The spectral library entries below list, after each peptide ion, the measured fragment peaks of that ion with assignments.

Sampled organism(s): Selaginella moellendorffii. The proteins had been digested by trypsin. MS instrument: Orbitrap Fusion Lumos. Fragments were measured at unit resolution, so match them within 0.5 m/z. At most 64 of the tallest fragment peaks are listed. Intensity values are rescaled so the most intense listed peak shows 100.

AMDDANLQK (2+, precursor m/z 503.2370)
175.1=6
203.2=7 [b2]
234.2=3
271.2=3
318.2=5 [b3]
342.4=4
388.5=3 [y3]
422.6=6
431.6=24
432.4=6
433.3=4 [b4]
440.0=4
442.2=3
444.7=3
467.7=8
468.5=8
470.6=4
476.5=3
484.6=4
485.6=10
486.4=8
487.1=4
488.3=3
490.4=5
491.3=13
492.2=5
493.7=36
494.7=53 [prec-H2O++]
495.4=8
496.7=11
497.6=3
573.5=7 [y5]
575.5=3
604.5=3
618.5=3 [b6]
627.6=3
628.5=3
653.8=5
654.6=10
662.8=17
663.5=12
671.6=3 [y6-NH3]
672.5=3
688.5=13 [y6]
689.5=4 [y6 isotope]
710.6=3
714.5=4
731.4=3 [b7]
733.6=13
734.6=11
735.6=5
770.6=8
771.6=6
775.6=3
786.6=3
803.6=100 [y7]
804.6=37 [y7 isotope]
842.6=5 [b8-NH3]
843.6=3 [b8-NH3 isotope]
859.6=9 [b8]
860.7=4 [b8 isotope]
861.7=4
862.6=3
878.7=5
Est. probability: 99%

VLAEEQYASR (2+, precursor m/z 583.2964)
458.8=4
470.6=4
476.7=7
477.7=6
486.3=4
487.4=4
496.6=5 [y4]
505.5=5
528.3=5
530.2=5
531.0=9
533.5=5
534.3=5
538.8=5
540.5=5
542.7=7
543.6=5
547.8=5
548.8=5
551.5=11
552.6=6
555.7=10
556.5=10
557.9=4
558.7=4
561.6=13
562.6=11
563.7=10
564.8=11
565.5=27
566.6=17
567.7=12
568.6=11
570.5=5
571.6=16
572.6=8
574.0=100 [prec-H2O++]
575.0=60
576.4=9
577.0=6
624.3=6
652.1=7
676.6=4
677.5=10
681.3=7
684.9=4
695.6=5
721.2=7
753.7=8 [y6]
759.1=5
764.7=5
775.6=5
782.6=4
810.5=6
882.7=10 [y7]
903.9=8
904.7=5
919.7=6
920.7=5
948.7=16
949.7=12
950.8=7
953.7=25 [y8]
954.7=11 [y8 isotope]
Est. probability: 98%

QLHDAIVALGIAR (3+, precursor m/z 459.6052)
233.3=3
265.3=6
300.9=4 [y6++]
338.9=28
350.5=6 [y7++]
359.4=11 [y3]
360.4=4
379.3=3 [b3]
380.5=4
389.5=10 [b7++]
410.9=4
415.7=4
416.4=85 [y4]
417.4=21 [y4 isotope]
418.4=5
425.0=37 [b8++]
425.9=6
431.8=4
438.6=3
439.8=3
441.4=4
442.4=5 [y9++]
443.4=4
444.3=3
445.4=4
447.7=4
450.9=36
452.0=3
453.2=4
453.9=2
466.4=3
467.5=13
472.6=7
473.5=3
481.5=100 [b9++]
482.4=10
501.1=3
510.2=23 [b10++]
511.0=3
529.5=14 [y5]
530.4=6 [y5 isotope]
534.3=6
542.9=9
550.8=3
558.5=3
559.5=6
566.7=6
600.5=10 [y6]
601.6=7
602.7=2
616.6=3
618.5=7
619.5=3
655.5=2
676.5=10
677.6=6
678.5=6 [b6]
777.6=5 [b7]
778.6=3 [b7 isotope]
848.6=17 [b8]
849.6=9 [b8 isotope]
850.7=4
862.7=7
863.7=3
Est. probability: 99%

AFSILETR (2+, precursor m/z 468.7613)
191.2=3 [a2]
219.3=3
306.3=4 [b3]
330.0=3
354.2=3
359.5=5
360.4=4
390.5=4
400.2=3
401.3=9 [b4-H2O]
405.3=9 [y3]
406.5=4
412.3=4
419.5=3
423.8=4
427.4=4
433.1=5
434.1=4
440.5=3
442.8=3
446.5=3
448.6=3
450.2=7
451.2=16
452.1=6
454.3=4
456.5=16
457.5=5
459.9=100 [prec-H2O++]
460.9=4
462.4=31
463.1=9
514.4=4
518.4=15 [y4]
519.5=4 [y4 isotope]
528.5=3
532.2=6
533.1=3
559.6=3
575.4=4
580.7=7
581.8=3
588.6=8
589.8=3
590.7=5
593.0=4
594.7=4
600.3=4
602.4=3
609.1=3
631.5=5 [y5]
651.3=15
651.9=3
659.2=3
677.4=3
700.6=3
701.7=8
702.6=5
718.6=31 [y6]
719.6=19 [y6 isotope]
722.7=6
723.7=4
740.6=4
747.6=3
Est. probability: 95%